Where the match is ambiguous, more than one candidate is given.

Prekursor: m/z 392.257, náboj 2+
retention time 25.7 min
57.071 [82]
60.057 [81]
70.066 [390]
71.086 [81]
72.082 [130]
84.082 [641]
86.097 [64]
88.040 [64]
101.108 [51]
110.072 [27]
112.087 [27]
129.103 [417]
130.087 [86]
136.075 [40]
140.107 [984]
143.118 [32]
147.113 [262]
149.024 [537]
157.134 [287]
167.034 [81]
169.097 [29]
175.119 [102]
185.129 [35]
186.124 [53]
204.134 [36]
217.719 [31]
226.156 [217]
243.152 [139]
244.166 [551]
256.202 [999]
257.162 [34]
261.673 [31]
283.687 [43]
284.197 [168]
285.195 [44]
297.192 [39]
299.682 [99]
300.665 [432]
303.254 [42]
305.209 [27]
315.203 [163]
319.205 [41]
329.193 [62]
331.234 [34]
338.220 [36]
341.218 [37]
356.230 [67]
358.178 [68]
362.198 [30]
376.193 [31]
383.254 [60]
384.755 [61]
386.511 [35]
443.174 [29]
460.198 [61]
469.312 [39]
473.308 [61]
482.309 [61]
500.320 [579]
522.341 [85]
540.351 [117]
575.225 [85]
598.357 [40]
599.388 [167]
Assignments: y1 (147.113) | y2 (244.166) | y3 (315.203) | y5 (500.320) | y6 (599.388) | b2 (284.197) | b3 (341.218) | b4 (469.312) | b5 (540.351) | b6^2+ (319.205) | y1-H2O (129.103) | y1-NH3 (130.087) | y3-H2O (297.192) | b4-H2O^2+ (226.156) | b5-H2O (522.341) | b5-H2O^2+ (261.673) | a1 (157.134) | a2 (256.202) | parent-H2O^2+ (383.254) | internal AP (169.097) | internal GK (186.124) | internal GKA (257.162) | internal VGK (285.195) | internal VGKA (356.230) | immonium P (70.066) | immonium V (72.082) | immonium K-NH3 (84.082) | immonium K (101.108)
Peptide candidates:
#1 K[+56.0262]VGKAPK (0.90)
Calculated mass: 782.5014 Da
Backbone bonds with an ion: 6 of 6
Source protein: Large ribosomal subunit protein eL34 (RPL34, P49207)
Location: 37-43
Taxon: Homo sapiens
Residues whose order the peaks leave open: none

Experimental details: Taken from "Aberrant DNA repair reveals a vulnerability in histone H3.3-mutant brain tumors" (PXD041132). Sample: Homo sapiens. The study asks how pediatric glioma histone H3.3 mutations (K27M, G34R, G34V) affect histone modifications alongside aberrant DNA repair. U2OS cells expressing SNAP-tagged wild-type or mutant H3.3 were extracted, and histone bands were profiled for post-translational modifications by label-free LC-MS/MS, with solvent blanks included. Total extracts run on SDS-PAGE; histone and SNAP-H3.3 bands excised, propionylated, trypsin digested, C8 StageTip cleaned; C18 nanoLC 50-min gradient, Q Exactive HF DDA top10. Recorded for this sample: strain: U2OS; material: cells (histone gel bands from total extract). Proteins were cut into peptides with trypsin. The fragmentation method was HCD, and the measurements were made on Q Exactive HF.